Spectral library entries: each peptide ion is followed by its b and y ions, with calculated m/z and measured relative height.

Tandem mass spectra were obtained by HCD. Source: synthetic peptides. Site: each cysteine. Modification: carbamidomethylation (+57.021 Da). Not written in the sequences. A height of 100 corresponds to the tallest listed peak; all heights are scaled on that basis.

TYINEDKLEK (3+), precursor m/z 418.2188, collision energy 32
147.113	46	y1
259.171	1	y4++
265.118	28	b2
276.155	19	y2
316.684	5	y5++
381.206	3	y6++
389.239	29	y3
438.227	42	y7++
494.769	30	y8++
517.334	27	y4
576.301	4	y9++
632.361	33	y5
761.404	41	y6
875.447	100	y7
988.531	6	y8

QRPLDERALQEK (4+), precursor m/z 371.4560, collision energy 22
147.113	8	y1
276.155	5	y2
285.167	5	b2
330.173	2	y8+++
372.722	6	y6++
400.219	15	y10+++
404.214	3	y3
437.243	100	y7++
446.237	3	b11+++
452.253	14	y11+++
494.757	77	y8++
540.301	6	b9++
551.299	9	y9++
599.825	11	y10++

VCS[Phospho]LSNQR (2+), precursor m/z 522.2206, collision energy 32
175.119	15	y1
260.106	44	b2
303.178	11	y2
417.220	24	y3
427.105	5	b3
472.686	50	y7++
504.252	100	y4
617.337	42	y5
784.335	51	y6
944.366	11	y7

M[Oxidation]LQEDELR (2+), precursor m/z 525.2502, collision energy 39
175.119	77	y1
261.127	15	b2
288.203	77	y2
389.185	23	b3
417.246	54	y3
532.273	38	y4
661.315	69	y5
789.374	100	y6
902.458	31	y7

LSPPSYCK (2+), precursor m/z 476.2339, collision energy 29
147.113	1	y1
201.123	8	b2
307.143	2	y2
327.649	10	y5++
376.176	100	y6++
419.692	1	y7++
470.207	2	y3
557.239	4	y4
654.292	29	y5
751.344	28	y6
838.376	3	y7

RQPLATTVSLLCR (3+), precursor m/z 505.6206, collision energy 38
175.119	20	y1
191.614	6	b3++
248.156	7	b4++
283.674	3	b5++
285.167	24	b2
335.150	15	y2
448.234	37	y3
495.304	24	b4
534.314	1	b10++
561.318	25	y4
566.341	30	b5
648.350	100	y5
667.389	13	b6
747.418	20	y6
768.436	17	b7
848.466	7	y7
867.505	2	b8
949.514	2	y8
954.537	2	b9
1020.551	1	y9

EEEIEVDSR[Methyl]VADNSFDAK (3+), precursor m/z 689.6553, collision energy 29
147.113	5	y1
218.150	17	y2
259.092	11	b2
333.177	3	y3
388.135	10	b3
480.245	2	y4
501.219	1	b4
567.277	2	y5
612.304	30	y11++
669.818	33	y12++
681.320	8	y6
719.352	47	y13++
783.873	100	y14++
796.347	3	y7
840.415	30	y15++
867.384	3	y8
904.937	29	y16++
966.453	1	y9
969.458	2	y17++

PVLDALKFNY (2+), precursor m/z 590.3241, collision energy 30
182.081	8	y1
197.128	100	b2
296.124	8	y2
310.213	17	b3
425.239	24	b4
443.193	4	y3
496.277	13	b5
499.787	5	b9++
571.287	21	y4
609.361	11	b6
684.372	11	y5
755.409	16	y6
870.436	22	y7
884.524	6	b8
983.520	57	y8
998.567	4	b9
1082.588	11	y9